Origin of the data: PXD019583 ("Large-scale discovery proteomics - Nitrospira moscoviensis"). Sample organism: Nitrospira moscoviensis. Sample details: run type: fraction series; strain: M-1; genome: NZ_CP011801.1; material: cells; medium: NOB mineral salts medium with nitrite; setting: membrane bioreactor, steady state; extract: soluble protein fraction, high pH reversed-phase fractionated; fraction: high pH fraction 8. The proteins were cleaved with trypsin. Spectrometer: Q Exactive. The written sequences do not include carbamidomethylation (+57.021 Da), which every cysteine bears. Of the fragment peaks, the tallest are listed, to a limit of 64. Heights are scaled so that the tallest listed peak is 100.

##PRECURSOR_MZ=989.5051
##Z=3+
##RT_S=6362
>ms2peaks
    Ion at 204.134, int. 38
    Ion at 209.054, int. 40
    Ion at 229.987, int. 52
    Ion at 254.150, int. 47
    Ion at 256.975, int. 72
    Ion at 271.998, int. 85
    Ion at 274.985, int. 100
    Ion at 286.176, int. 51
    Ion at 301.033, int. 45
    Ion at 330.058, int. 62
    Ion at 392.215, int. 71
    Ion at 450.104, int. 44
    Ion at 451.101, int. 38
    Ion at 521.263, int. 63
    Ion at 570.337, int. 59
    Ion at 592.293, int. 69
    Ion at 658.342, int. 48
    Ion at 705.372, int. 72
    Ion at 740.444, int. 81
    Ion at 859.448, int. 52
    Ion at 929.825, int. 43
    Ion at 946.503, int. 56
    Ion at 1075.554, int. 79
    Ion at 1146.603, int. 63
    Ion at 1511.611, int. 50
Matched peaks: 204.134 = y2 | 286.176 = int. IAT | 392.215 = y4 | 521.263 = y5 | 592.293 = y6 | 658.342 = y12-17^2 | 705.372 = y7 | 946.503 = y9 | 1075.554 = y10 | 1146.603 = y11
ID: DKTTIMASPSIATFGLWAEQLLAESTGK (strong)
Molecular formula: C132H212N32O43S; Mass error: -5.8 ppm; Intensity explained: 41%; Backbone bonds with an ion: 8 of 27; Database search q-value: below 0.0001; From protein: Glucose-6-phosphate isomerase (NITMOv2_0275, A0A0K2G769); Organism: Nitrospira moscoviensis; Measured neutral mass: 2965.493 Da; Order taken from the database: D1-W17, Q20-L21, S25-T26, G27-K28